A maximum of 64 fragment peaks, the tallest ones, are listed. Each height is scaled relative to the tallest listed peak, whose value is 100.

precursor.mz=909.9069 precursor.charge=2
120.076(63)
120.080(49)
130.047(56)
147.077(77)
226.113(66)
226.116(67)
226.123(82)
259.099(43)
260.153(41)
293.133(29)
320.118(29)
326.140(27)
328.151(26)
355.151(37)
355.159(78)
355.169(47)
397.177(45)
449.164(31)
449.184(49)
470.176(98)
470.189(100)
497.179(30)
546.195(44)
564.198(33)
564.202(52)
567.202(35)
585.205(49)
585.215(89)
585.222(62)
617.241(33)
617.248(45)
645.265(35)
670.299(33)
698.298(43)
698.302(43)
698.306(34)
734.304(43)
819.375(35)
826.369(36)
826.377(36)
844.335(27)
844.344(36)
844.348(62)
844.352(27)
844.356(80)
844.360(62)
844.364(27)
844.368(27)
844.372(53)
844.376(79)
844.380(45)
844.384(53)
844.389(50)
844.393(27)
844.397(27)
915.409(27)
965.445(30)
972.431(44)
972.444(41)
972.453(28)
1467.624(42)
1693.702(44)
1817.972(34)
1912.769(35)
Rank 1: DGFEDVAIGAPQEDDLQ, probability 90%
Elemental formula: C77H115N19O32 | Mass error: +2.0 ppm | Bonds covered: 8 of 16 | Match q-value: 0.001 | From protein: Integrin alpha-4 (ITGA4, P13612) | Taxon: Homo sapiens | Measured neutral mass: 1817.799 Da | Residues the ladder does not order: D1-F3, V6-A7, P11-L16
Marked peaks: 147.077 = y(1) +Q, 844.368 = y(7), 915.409 = y(8) +A, 972.431 = y(9) +G, 320.118 = b(3) +DGF, 449.164 = b(4) +E, 564.198 = b(5) +D, 734.304 = b(7) +VA, 826.369 = y(7)-18, 120.080 = Imm-F

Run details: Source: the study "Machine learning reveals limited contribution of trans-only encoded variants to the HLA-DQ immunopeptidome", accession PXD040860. Material from Homo sapiens was analysed. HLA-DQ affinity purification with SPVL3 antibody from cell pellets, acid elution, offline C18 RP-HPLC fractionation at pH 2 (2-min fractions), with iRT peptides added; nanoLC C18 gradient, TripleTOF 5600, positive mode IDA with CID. Experimental condition: run type: fraction series; strain: IHW09031; material: HLA-homozygous B lymphoblastoid cells; medium: RPMI with 15% fetal bovine serum and sodium pyruvate; extract: HLA-DQ-bound peptides (SPVL3 antibody affinity eluate); fraction: RP-HPLC fraction 22. The peptides were analyzed without enzymatic digestion. Analysis was carried out on TripleTOF 5600.